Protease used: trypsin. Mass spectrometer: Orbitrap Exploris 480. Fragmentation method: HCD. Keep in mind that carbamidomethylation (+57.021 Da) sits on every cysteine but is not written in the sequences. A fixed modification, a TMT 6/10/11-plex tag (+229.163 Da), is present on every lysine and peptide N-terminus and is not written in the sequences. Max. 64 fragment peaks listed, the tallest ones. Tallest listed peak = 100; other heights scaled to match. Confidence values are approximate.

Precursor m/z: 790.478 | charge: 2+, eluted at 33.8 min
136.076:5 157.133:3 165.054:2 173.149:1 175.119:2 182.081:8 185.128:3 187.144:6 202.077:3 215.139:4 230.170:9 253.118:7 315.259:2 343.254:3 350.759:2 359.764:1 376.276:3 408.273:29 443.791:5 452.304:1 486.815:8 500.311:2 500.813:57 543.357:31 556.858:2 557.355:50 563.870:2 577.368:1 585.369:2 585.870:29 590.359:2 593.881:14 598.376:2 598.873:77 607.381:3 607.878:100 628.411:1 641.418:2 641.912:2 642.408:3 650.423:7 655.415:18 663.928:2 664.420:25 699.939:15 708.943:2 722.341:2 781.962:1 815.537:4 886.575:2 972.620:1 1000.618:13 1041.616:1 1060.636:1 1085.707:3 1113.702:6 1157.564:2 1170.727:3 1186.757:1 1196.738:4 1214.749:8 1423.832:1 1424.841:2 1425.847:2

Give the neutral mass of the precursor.
It is 1578.941 Da, since (m/z − 1.00728) × 2 gives that value.

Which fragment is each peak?
immonium Y = 136.08, int(IA-28) = 157.13, y(1) = 182.08, int(IA) = 185.13, int(IT-28) = 187.14, int(IT) = 215.14, tag ion = 230.17, y(2) = 253.12, a(1) = 315.26, b(1) = 343.25, b(5)^2+ = 500.81, b(6)^2+ = 557.36, b(7)-18^2+ = 598.87, b(7)^2+ = 607.88, b(8)-18^2+ = 655.42, b(8)^2+ = 664.42, b(9)^2+ = 699.94, precursor-17^2+ = 781.96, b(3) = 815.54, b(4) = 886.58, a(5) = 972.62, b(5) = 1000.62, a(6) = 1085.71, b(6) = 1113.70, a(7) = 1186.76, b(7)-18 = 1196.74, b(7) = 1214.75

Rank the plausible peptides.
IKDANITIAY 99%

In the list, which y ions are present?
y1 and y2.

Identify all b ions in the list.
b1, b3, b4, b5, b6, b7, b8 and b9.

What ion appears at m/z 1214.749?
The peak at m/z 1214.749 is the ion b(7), which here means the first 7 residues (IKDANIT), charge 1+.